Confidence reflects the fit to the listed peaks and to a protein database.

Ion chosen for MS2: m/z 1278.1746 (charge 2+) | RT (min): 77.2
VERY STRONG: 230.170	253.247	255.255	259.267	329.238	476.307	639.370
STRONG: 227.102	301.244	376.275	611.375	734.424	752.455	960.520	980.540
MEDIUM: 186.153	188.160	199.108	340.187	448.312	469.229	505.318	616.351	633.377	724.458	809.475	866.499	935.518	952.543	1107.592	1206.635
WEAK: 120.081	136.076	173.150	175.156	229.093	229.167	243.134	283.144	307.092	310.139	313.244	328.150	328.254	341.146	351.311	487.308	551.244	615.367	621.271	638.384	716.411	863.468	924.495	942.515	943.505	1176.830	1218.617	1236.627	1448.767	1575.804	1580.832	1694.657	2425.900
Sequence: [TMT6plex]-VFYLGGNPEIEFPETQEK[TMT6plex] (confident)
Modifications: a TMT 6/10/11-plex tag on the N-terminus and a TMT 6/10/11-plex tag on K18; Calculated monoisotopic mass: 2554.3361 Da; Error: -0.6 ppm; Species: Pisum sativum; Observed mass: 2554.335 Da; Order not shown by the fragments: P8-E9
Peak annotations: 120.081 (immonium F); 136.076 (immonium Y); 199.108 (PE-CO internal); 227.102 (PE internal); 229.093 (GGN internal); 230.170 (cleaved tag); 243.134 (EI internal); 301.244 (a1); 310.139 (PET-H2O internal); 328.150 (PET internal); 329.238 (b1); 340.187 (PEI internal); 341.146 (NPE internal); 376.275 (y1); 448.312 (a2); 469.229 (PEIE internal); 476.307 (b2); 487.308 (y2-H2O); 505.318 (y2); 611.375 (a3); 615.367 (y3-H2O); 616.351 (y3-NH3); 633.377 (y3); 639.370 (b3); 716.411 (y4-H2O); 724.458 (a4); 734.424 (y4); 752.455 (b4); 809.475 (b5); 863.468 (y5); 866.499 (b6); 942.515 (y6-H2O); 952.543 (a7); 960.520 (y6); 980.540 (b7); 1107.592 (y7); 1206.635 (b9); 1218.617 (y8-H2O); 1236.627 (y8); 1448.767 (b11); 1575.804 (y11)

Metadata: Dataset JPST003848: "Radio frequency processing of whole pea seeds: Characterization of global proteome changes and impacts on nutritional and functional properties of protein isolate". This sample is of Lathyrus oleraceus subsp. oleraceus origin. Experimental condition: material: seed protein isolate. Enzyme: trypsin. The mass spectrometer used for acquisition was Q Exactive.